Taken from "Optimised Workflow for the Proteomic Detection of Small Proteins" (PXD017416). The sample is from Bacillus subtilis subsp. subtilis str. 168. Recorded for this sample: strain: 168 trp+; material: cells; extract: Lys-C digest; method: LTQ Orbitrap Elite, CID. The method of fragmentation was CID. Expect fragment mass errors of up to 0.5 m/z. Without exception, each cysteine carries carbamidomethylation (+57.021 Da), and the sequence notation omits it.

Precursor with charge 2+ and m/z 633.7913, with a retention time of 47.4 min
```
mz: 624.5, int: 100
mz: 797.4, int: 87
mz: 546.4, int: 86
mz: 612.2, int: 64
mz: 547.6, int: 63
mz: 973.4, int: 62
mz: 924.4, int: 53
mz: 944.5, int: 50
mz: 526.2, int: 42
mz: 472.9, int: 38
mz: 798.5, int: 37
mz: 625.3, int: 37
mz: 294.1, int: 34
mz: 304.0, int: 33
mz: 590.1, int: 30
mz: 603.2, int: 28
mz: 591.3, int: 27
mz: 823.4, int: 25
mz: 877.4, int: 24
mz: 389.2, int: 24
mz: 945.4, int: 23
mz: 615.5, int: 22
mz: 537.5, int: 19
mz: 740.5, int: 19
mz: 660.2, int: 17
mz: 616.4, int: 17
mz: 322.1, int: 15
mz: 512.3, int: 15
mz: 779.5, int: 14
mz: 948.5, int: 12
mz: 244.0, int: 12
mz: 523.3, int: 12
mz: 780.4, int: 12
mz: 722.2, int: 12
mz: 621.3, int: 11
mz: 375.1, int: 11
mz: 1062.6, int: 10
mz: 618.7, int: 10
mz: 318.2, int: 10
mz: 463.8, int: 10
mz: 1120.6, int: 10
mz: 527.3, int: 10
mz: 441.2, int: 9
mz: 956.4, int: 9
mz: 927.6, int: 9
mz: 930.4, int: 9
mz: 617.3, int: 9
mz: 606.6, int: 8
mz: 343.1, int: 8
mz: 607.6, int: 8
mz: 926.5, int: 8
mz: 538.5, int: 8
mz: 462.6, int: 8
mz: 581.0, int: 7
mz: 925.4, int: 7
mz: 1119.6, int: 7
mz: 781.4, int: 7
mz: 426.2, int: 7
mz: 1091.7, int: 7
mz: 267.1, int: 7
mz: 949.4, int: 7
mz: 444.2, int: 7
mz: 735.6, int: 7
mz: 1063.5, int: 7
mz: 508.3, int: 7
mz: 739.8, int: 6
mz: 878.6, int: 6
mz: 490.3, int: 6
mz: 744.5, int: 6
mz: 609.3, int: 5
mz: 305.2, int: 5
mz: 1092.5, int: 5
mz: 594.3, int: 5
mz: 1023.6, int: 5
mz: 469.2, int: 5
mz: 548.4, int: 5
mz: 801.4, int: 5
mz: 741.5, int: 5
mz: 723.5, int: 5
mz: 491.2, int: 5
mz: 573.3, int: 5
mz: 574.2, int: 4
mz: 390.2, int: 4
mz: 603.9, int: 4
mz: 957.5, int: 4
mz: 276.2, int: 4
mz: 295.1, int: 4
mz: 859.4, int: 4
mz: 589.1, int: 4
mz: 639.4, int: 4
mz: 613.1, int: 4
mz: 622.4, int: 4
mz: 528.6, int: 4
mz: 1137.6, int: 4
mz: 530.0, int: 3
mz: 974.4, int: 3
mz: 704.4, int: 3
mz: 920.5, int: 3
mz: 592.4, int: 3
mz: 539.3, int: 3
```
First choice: [Carbamyl]-EAVTYHNDFK
Confidence: 65%
Neutral mass: 1265.568 Da
Fragment ions:
- 244.0: b2+
- 276.2: y2-H2O+
- 294.1: y2+
- 343.1: b3+
- 426.2: b4-H2O+
- 444.2: b4+
- 512.3: y8++
- 523.3: y4+
- 624.5: precursor-H2O++
- 660.2: y5+
- 823.4: y6+
- 924.4: y7+
- 925.4: y7+ isotope
- 956.4: b8-NH3+
- 957.5: b8-NH3+ isotope
- 973.4: b8+
- 974.4: b8+ isotope
- 1120.6: b9+